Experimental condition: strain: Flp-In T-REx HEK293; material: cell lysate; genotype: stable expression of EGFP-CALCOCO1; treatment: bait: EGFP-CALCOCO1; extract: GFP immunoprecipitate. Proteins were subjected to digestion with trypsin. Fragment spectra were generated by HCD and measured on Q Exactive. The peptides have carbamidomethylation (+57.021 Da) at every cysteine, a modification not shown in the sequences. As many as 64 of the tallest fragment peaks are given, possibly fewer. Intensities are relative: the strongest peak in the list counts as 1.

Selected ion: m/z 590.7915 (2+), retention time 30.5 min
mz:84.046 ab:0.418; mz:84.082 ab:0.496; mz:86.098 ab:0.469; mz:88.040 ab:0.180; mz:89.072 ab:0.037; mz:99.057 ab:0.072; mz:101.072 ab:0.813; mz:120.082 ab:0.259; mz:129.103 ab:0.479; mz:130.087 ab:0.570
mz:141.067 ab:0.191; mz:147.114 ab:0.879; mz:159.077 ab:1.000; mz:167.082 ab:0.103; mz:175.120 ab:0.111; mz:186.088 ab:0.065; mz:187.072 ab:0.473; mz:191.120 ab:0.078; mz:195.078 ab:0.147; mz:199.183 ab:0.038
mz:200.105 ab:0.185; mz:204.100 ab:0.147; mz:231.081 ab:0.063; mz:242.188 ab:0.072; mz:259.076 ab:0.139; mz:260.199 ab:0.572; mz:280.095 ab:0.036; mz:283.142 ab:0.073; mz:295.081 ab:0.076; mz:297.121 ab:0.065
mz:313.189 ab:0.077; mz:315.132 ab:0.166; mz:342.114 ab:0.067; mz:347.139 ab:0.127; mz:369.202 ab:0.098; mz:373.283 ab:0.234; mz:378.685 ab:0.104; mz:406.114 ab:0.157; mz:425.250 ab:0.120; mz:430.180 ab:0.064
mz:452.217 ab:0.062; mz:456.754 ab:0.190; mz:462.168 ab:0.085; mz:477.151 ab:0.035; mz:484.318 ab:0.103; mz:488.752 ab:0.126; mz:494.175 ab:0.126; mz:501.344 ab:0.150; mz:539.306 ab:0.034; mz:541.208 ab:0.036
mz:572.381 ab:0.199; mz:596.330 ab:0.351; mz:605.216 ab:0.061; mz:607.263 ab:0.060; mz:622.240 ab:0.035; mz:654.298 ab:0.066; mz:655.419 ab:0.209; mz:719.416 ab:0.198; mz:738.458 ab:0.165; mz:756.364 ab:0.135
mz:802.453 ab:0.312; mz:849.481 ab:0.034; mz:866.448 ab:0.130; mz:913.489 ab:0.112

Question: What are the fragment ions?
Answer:
mz,ion
84.046,Q-NH3 immonium
84.082,K-NH3 immonium
86.098,L/I immonium
88.040,a1
101.072,Q immonium
129.103,y1-H2O
130.087,y1-NH3
147.114,y1
159.077,a2
187.072,b2
200.105,AQ internal
242.188,y2-H2O
260.199,y2
295.081,M(+15.99)M(+15.99) internal
297.121,b3-H2O
313.189,AQI internal
315.132,b3
347.139,AQM(+15.99) internal
373.283,y3
462.168,b4
484.318,y4-NH3
494.175,AQM(+15.99)M(+15.99) internal
501.344,y4
572.381,y5
655.419,y6-CH4SO
719.416,y6
802.453,y7-CH4SO
866.448,y7

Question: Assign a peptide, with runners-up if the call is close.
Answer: DAQM(+15.99)M(+15.99)AQILK
ID confidence: near certain, 99%
Other candidates: n/a

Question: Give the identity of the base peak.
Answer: Identity of m/z 159.077: a2 - the first 2 residues (DA), charge 1+, minus CO.

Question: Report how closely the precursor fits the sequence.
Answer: With a calculated m/z of 590.7887, the error comes to +4.8 ppm.

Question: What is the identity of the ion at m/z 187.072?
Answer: Peak m/z 187.072 -> b2: the first 2 residues (DA), charge 1+.